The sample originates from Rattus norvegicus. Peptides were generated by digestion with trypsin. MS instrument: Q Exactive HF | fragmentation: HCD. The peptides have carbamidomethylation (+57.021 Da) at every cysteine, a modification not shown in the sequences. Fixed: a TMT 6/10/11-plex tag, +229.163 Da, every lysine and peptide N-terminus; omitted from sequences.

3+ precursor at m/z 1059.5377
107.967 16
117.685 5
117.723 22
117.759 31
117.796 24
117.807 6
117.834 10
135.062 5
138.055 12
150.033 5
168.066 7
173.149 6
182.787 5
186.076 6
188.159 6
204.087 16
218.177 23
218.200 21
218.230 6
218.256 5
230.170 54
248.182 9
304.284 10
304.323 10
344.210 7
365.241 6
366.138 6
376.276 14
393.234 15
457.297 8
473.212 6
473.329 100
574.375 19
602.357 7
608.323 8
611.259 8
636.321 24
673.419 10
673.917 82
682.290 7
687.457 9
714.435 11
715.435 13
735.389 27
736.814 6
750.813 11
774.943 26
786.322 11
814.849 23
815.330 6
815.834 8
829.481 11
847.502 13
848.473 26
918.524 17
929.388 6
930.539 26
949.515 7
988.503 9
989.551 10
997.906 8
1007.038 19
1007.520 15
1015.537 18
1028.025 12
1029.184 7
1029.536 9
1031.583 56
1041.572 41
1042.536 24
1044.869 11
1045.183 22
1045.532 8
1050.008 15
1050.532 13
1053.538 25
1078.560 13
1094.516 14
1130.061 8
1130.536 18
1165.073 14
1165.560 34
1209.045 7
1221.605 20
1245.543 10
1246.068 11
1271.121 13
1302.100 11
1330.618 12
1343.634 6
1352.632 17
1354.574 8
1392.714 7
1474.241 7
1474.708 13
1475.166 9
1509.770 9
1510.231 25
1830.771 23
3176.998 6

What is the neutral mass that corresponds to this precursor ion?
3175.591 Da, obtained as 3 × (m/z − 1.00728).

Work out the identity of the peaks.
376.28	y(1)
473.33	y(2)
574.38	y(3)
687.46	y(4)
847.50	y(5)
918.52	y(6)
989.55	y(7)
673.92	y(8)^2
774.94	y(10)^2
1050.01	y(14)^2
1165.07	y(16)^2
1221.61	y(17)^2
1271.12	y(18)^2
393.23	b(1)
636.32	b(3)
735.39	b(4)
848.47	b(5)
949.52	b(6)
1078.56	b(7)
1830.77	b(13)
1094.52	b(14)^2
1165.56	b(16)^2
1302.10	b(18)^2
1352.63	b(19)^2
829.48	y(5)-H2O
1343.63	b(19)-H2O^2
365.24	a(1)
608.32	a(3)
1053.54	precursor-H2O^3
230.17	intact tag

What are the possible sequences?
YNEVLTQ[Deamidated]CCTESDKAACLTPK
Probability: 99%

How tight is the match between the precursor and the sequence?
Referenced to the computed m/z of 1059.5342, the error is +3.3 ppm.

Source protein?
Albumin (Alb, P02770), residues 185 to 205.

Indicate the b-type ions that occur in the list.
b1, b3, b4, b5, b6, b7, b13, b14, b16, b18 and b19.

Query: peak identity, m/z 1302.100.
m/z 1302.100: b(18)^2, the first 18 residues (YNEVLTQCCTESDKAACL), charge 2+.